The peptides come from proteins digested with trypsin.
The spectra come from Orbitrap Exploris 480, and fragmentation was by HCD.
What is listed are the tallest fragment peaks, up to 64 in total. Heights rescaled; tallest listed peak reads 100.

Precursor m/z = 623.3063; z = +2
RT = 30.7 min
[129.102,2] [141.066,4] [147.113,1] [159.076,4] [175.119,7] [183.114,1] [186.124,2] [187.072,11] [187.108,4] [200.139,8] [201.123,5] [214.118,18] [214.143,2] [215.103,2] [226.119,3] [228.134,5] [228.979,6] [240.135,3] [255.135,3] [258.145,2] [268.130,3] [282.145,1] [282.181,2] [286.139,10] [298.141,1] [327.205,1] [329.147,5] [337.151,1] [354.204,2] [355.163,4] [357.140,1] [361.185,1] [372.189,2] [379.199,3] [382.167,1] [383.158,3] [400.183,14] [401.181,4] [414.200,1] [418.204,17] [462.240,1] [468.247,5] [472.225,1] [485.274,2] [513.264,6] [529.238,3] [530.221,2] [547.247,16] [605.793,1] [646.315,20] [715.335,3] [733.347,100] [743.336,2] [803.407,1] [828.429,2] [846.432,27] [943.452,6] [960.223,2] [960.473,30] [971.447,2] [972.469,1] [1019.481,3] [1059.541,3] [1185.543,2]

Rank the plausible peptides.
ADVNISVEGGER
P(correct): 99%

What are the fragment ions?
y1 (175.119), y3 (361.185), y4 (418.204), y5 (547.247), y6 (646.315), y7 (733.347), y8 (846.432), y9 (960.473), y10 (1059.541), b2 (187.072), b3 (286.139), b4 (400.183), b5 (513.264), y4-17 (401.181), y5-18 (529.238), y5-17 (530.221), y7-18 (715.335), y9-17 (943.452), y9-17^2+ (472.225), b3-18 (268.130), b4-18 (382.167), b4-17 (383.158), a2 (159.076), a3 (258.145), a4 (372.189), a5 (485.274), internal IS-18 (183.114), internal VN-28 (186.124), internal SV (187.108), internal NI-28 (200.139), internal IS (201.123), internal VN (214.118), internal DV (215.103), internal NI (228.134), internal VNI (327.205), internal DVN (329.147)